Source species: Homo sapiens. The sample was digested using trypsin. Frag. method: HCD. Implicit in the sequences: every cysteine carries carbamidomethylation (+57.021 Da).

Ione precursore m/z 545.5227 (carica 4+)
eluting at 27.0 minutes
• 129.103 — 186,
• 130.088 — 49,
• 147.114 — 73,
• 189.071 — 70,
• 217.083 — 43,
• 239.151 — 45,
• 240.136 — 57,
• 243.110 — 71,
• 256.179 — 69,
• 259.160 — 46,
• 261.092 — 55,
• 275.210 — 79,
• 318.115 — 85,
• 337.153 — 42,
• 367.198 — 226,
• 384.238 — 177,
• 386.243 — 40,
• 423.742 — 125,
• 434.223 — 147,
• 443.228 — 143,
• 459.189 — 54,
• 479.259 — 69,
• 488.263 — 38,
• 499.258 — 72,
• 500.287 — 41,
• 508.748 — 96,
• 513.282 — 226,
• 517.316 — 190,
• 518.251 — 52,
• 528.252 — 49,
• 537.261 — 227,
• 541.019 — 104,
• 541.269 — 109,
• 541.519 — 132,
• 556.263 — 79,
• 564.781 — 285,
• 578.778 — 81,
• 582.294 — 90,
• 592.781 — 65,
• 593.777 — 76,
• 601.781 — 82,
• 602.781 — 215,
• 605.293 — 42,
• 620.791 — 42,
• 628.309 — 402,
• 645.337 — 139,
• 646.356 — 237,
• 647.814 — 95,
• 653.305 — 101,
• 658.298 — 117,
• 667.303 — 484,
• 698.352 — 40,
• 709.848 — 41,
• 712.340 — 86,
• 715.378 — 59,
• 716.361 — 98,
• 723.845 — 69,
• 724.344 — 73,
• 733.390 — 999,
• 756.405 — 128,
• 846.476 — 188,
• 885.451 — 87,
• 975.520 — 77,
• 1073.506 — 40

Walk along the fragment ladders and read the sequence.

The uncharged mass of the precursor at m/z 545.5227 (4+) is 2178.062 Da.

y ladder (C-terminus first), start = water + proton (19.018):
y1 147.114: +128.096 = K
y2 275.210: +128.096 = K
y4 517.316: +242.106 = tentatively N + Q, order unknown
y5 646.356: +129.040 = E
y6 733.390: +87.034 = S
y7 846.476: +113.086 = L/I
y8 975.520: +129.044 = E
From the final y ion to the whole peptide (MH+): 1203.55 = an unread stretch

b ladder as read from the N-terminus, with a proton (1.007) as the base:
b2 256.179: +255.172 = tentatively R + V, order unknown
b3 384.238: +128.059 = Q
b4 513.282: +129.044 = E
b5 628.309: +115.027 = D
b6 756.405: +128.096 = K
b7 885.451: +129.046 = E
b9 1073.506: +188.055 = tentatively G + M, order unknown

Across the two ladders, b 1073.506 to the complement of y 975.520: 131.05 = M

These singly charged ions give only part of the sequence: (255.172 Da)QEDKE(188.055 Da)MELSE(242.106 Da)KK. Read L as L or I.

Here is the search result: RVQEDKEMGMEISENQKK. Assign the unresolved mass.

- RV: calculated 255.170, observed 255.172
- MG: calculated 188.062, observed 188.055
- NQ: calculated 242.102, observed 242.106
Calculated mass 2178.041 Da; observed 2178.062 Da.

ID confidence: 0.99
Ions assigned:
m/z 147.11: y1
m/z 275.21: y2
m/z 517.32: y4
m/z 259.16: y4++
m/z 646.36: y5
m/z 733.39: y6
m/z 367.20: y6++
m/z 846.48: y7
m/z 423.74: y7++
m/z 975.52: y8
m/z 488.26: y8++
m/z 582.29: y10++
m/z 647.81: y11++
m/z 712.34: y12++
m/z 556.26: y14+++
m/z 256.18: b2
m/z 384.24: b3
m/z 513.28: b4
m/z 628.31: b5
m/z 756.41: b6
m/z 885.45: b7
m/z 443.23: b7++
m/z 508.75: b8++
m/z 1073.51: b9
m/z 537.26: b9++
m/z 602.78: b10++
m/z 667.30: b11++
m/z 723.85: b12++
m/z 129.10: y1-H2O
m/z 130.09: y1-NH3
m/z 386.24: y3-NH3
m/z 500.29: y4-NH3
m/z 715.38: y6-H2O
m/z 716.36: y6-NH3
m/z 479.26: y8-H2O++
m/z 239.15: b2-NH3
m/z 434.22: b7-H2O++
m/z 528.25: b9-H2O++
m/z 593.78: b10-H2O++
m/z 658.30: b11-H2O++
m/z 541.02: precursor-H2O++++
m/z 541.27: precursor-NH3++++
m/z 189.07: int(MG)
m/z 217.08: int(SE)
m/z 243.11: int(NQ)
m/z 261.09: int(EM)
m/z 318.12: int(EMG)
m/z 459.19: int(SENQ)
m/z 541.52: precursor-NH3++++ isotope
m/z 724.34: b12++ isotope